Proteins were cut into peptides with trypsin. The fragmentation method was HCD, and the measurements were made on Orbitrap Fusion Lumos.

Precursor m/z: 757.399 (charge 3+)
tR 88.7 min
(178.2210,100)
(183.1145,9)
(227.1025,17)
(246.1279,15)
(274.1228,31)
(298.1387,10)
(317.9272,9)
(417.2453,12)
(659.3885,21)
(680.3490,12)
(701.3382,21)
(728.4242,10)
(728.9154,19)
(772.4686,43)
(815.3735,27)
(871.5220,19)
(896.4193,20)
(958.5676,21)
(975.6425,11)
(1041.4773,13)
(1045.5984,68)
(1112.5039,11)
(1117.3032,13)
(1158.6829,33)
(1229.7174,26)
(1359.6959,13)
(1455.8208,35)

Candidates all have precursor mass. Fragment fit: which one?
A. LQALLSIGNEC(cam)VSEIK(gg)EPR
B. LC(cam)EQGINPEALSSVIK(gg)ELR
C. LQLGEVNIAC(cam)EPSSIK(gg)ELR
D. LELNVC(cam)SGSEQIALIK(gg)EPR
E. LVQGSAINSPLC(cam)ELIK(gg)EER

B fits best.

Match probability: 0.99
Ions assigned: 417.2453 y3, 659.3885 y4, 772.4686 y5, 958.5676 y7, 1045.5984 y8, 1158.6829 y9, 1229.7174 y10, 1455.8208 y12, 728.4242 y12²⁺, 274.1228 b2, 701.3382 b6, 815.3735 b7, 1041.4773 b9, 1112.5039 b10, 246.1279 a2, 227.1025 internal PE, 298.1387 internal PEA